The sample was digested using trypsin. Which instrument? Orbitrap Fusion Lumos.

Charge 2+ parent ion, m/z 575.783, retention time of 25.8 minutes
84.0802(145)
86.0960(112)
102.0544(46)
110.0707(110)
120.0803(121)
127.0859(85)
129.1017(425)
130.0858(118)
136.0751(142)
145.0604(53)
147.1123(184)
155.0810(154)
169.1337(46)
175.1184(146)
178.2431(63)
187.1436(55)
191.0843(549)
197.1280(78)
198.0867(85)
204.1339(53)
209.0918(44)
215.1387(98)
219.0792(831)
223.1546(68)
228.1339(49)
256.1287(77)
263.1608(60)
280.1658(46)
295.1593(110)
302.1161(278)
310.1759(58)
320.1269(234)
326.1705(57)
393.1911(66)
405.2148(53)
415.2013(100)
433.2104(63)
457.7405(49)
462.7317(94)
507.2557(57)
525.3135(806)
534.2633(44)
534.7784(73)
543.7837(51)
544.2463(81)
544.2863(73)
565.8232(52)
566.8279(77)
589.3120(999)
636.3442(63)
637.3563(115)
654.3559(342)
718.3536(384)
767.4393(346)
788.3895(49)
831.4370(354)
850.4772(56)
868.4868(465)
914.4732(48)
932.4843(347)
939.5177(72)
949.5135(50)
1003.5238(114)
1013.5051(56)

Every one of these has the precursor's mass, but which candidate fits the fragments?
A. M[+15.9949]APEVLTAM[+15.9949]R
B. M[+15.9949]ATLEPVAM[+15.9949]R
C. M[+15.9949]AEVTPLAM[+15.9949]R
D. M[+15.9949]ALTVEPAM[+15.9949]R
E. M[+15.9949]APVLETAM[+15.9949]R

M[+15.9949]ATLEPVAM[+15.9949]R (B). Matched b and y ions per candidate: 6 for A, 11 for B, 5 for C, 7 for D and 6 for E.

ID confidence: 99%
Peak assignments: [(175.1184, "y1+ +R"), (393.1911, "y3+ +AM[+15.9949]"), (589.3120, "y5+ +PV"), (295.1593, "y5++"), (718.3536, "y6+ +E"), (831.4370, "y7+ +L"), (932.4843, "y8+ +T"), (1003.5238, "y9+ +A"), (219.0792, "b2+ +M[+15.9949]A"), (320.1269, "b3+ +T"), (433.2104, "b4+ +L"), (525.3135, "y5-CH4SO+"), (263.1608, "y5-CH4SO++"), (654.3559, "y6-CH4SO+"), (767.4393, "y7-CH4SO+"), (868.4868, "y8-CH4SO+"), (914.4732, "y8-H2O+"), (457.7405, "y8-H2O++"), (939.5177, "y9-CH4SO+"), (155.0810, "b2-CH4SO+"), (256.1287, "b3-CH4SO+"), (302.1161, "b3-H2O+"), (415.2013, "b4-H2O+"), (544.2463, "b5-H2O+"), (191.0843, "a2+"), (405.2148, "a4+"), (543.7837, "p-CH4SO++"), (169.1337, "internal PV-CO"), (187.1436, "internal TL-CO"), (197.1280, "internal PV"), (215.1387, "internal TL"), (326.1705, "internal EPV"), (86.0960, "L/I immonium"), (102.0544, "E immonium")]